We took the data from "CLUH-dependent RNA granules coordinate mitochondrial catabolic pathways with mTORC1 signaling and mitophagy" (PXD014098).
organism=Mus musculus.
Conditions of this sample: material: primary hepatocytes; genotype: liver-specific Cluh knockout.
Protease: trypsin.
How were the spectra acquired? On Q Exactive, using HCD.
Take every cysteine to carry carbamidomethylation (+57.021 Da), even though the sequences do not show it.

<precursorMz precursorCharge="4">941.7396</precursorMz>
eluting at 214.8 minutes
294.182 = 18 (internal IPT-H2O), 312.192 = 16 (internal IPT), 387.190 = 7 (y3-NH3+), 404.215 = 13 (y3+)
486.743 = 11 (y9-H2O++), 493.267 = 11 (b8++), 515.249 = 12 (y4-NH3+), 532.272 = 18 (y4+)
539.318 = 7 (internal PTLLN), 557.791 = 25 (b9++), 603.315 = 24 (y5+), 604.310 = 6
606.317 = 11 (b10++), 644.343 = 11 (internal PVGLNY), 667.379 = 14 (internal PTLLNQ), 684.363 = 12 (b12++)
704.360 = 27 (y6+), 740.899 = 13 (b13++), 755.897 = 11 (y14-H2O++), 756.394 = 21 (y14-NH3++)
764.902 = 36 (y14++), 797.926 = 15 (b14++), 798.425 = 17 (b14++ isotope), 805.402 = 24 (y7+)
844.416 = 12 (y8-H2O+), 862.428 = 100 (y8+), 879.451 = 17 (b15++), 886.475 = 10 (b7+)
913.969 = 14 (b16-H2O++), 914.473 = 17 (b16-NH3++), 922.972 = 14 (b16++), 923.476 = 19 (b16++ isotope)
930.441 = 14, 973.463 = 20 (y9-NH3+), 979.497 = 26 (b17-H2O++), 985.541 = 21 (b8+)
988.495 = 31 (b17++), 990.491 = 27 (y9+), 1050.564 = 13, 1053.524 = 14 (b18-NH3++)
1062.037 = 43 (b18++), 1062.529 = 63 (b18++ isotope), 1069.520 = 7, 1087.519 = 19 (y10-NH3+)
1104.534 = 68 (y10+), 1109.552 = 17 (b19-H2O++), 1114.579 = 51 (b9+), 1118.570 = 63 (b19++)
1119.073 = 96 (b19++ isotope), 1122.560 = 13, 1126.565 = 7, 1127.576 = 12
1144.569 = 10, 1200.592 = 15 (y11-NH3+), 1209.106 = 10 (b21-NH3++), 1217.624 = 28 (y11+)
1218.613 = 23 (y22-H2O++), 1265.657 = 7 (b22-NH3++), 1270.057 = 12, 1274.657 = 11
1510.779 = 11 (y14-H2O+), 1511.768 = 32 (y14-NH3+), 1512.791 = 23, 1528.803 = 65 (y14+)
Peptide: KLHM[+15.9949]VNFVEPVGLNYSMFIPTLLNQGTTAQQEK
ID confidence: 0.99
Alternatives: none close
PTMs: oxidation on M4; Formula: C169H267N43O50S2; Monoisotopic mass: 3762.9113 Da; Precursor error: +4.8 ppm; Matched intensity: 91%; Bond coverage: 21 of 32; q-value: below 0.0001; Protein: Peroxisomal acyl-coenzyme A oxidase 1 (Acox1, Q9R0H0); Species: Mus musculus; Observed mass: 3762.929 Da; Order taken from the database: K1-F7, V11-G12, P20-L22, Q31-K33